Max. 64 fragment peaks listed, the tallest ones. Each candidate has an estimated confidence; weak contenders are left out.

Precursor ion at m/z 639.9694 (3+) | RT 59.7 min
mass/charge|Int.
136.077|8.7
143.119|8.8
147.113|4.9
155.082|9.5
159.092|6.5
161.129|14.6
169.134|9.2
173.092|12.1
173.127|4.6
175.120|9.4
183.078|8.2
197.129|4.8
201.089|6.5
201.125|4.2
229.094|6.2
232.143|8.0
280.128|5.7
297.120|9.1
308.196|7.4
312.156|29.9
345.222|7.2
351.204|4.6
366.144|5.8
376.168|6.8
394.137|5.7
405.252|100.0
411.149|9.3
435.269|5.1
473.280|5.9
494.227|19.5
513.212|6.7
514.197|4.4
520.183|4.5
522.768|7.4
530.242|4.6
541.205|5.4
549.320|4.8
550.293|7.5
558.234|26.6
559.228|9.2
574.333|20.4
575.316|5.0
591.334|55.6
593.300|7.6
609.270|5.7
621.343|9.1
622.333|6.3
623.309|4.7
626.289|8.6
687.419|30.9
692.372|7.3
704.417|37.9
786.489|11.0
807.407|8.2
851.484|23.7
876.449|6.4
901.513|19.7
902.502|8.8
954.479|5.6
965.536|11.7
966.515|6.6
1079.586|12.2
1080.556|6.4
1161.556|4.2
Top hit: VTTEFEPC(+57.02)FDAADFIR, 90%
Modified residues: carbamidomethylation on C8; Elemental formula: C86H124N20O28S; Theoretical neutral mass: 1916.8615 Da; Share of listed intensity explained: 8%; Bonds covered: 8 of 15; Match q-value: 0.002; Order not fixed by the main ion series: V1-T2, T3-C8, F14-I15
Identified fragments: y1 = 175.120 | y3 = 435.269 | y4 = 550.293 | y5 = 621.343 | y6 = 692.372 | y7 = 807.407 | y8 = 954.479 | b2 = 201.125 | a2 = 173.127

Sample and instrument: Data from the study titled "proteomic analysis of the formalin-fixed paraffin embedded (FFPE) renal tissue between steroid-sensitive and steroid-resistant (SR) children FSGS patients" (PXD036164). Material from Homo sapiens was analysed. Sample details: material: kidney biopsy, formalin-fixed paraffin-embedded; clinical group: focal segmental glomerulosclerosis (children). Proteolysis was carried out with trypsin. The spectra come from Q Exactive HF, and fragmentation was by HCD.